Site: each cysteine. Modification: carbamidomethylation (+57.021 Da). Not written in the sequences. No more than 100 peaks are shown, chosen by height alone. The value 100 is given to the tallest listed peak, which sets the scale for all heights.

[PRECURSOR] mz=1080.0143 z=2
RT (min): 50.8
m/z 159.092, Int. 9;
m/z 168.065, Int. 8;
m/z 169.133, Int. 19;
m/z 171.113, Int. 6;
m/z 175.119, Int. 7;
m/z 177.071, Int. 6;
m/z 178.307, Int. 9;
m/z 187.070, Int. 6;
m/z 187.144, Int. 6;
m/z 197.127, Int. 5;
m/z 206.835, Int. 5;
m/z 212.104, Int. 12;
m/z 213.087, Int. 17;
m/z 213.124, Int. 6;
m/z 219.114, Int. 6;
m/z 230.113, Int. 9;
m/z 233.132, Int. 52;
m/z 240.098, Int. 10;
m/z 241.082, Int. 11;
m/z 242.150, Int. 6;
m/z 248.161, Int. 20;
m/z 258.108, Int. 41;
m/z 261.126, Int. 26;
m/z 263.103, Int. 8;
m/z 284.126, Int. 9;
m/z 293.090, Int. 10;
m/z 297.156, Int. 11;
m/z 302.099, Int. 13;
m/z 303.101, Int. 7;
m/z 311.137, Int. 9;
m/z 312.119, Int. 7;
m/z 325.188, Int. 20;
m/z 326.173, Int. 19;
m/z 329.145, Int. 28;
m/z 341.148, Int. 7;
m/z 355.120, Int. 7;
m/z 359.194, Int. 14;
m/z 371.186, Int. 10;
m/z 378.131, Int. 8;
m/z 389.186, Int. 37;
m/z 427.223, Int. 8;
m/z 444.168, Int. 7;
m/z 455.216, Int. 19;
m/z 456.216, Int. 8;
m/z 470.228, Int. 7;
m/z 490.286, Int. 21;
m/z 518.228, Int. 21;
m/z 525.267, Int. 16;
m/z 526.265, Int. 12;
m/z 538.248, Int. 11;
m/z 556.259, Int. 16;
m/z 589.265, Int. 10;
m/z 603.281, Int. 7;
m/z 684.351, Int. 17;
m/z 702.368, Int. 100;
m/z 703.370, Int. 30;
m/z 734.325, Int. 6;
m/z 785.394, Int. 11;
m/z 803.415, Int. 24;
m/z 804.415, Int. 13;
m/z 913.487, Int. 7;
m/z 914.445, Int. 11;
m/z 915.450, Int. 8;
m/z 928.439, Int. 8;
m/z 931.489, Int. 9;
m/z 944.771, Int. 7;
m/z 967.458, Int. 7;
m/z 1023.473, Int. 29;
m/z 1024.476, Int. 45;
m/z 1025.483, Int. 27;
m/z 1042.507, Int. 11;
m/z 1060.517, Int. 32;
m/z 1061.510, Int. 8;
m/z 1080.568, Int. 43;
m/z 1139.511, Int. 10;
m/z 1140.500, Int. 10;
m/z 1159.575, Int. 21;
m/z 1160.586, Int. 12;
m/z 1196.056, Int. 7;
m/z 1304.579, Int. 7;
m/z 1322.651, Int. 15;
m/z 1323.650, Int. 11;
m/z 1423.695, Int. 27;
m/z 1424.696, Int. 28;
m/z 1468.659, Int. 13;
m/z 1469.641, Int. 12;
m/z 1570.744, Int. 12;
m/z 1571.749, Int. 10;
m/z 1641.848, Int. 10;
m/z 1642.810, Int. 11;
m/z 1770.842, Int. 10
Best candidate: M(+15.99)IQEAFTYVEQTPDLETK
Reliability: firm, 99%
Molecular formula: C95H147N21O34S
Calculated mass: 2158.0140 Da
Precursor error: +0.0 ppm
Explained intensity: 60%
Backbone bonds with an ion: 12 of 17
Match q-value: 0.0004
Peak annotations: 197.13 b2-CH4SO; 212.10 internal QT-H2O; 213.09 internal PD; 219.11 internal AF; 230.11 internal QT; 233.13 a2; 240.10 internal QE-H2O; 242.15 internal IQ; 248.16 y2; 258.11 internal QE; 261.13 b2; 311.14 internal QEA-H2O; 325.19 b3-CH4SO; 326.17 internal PDL; 329.15 internal QEA; 359.19 y3-H2O; 389.19 b3; 455.22 internal PDLE; 456.22 internal PDLE 13C; 490.29 y4; 518.23 b4; 525.27 b5-CH4SO; 526.27 b5-CH4SO 13C; 556.26 internal PDLET; 589.27 b5; 684.35 y6-H2O; 702.37 y6; 703.37 y6 13C; 803.42 y7; 804.42 y7 13C; 914.45 y8-NH3; 915.45 y8-NH3 13C; 1042.51 y9-H2O; 1060.52 y9; 1159.58 y10; 1160.59 y10 13C; 1322.65 y11; 1323.65 y11 13C; 1423.70 y12; 1424.70 y12 13C; 1770.84 y15

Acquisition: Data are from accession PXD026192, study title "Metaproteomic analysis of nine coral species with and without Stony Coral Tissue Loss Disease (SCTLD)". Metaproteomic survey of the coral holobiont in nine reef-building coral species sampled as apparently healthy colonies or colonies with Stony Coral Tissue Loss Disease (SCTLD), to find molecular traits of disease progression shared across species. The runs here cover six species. Coral skeleton with tissue was lysed in 5% SDS by brushing and tip sonication, then reduced (DTT), alkylated (CAA) and trypsin-digested on micro S-traps; label-free bottom-up LC-MS/MS on an Orbitrap Fusion Lumos. Experimental condition: organism: Meandrina meandrites; material: coral nubbin (tissue with skeleton). Proteins were cut into peptides with trypsin. The data come from Orbitrap Fusion Lumos.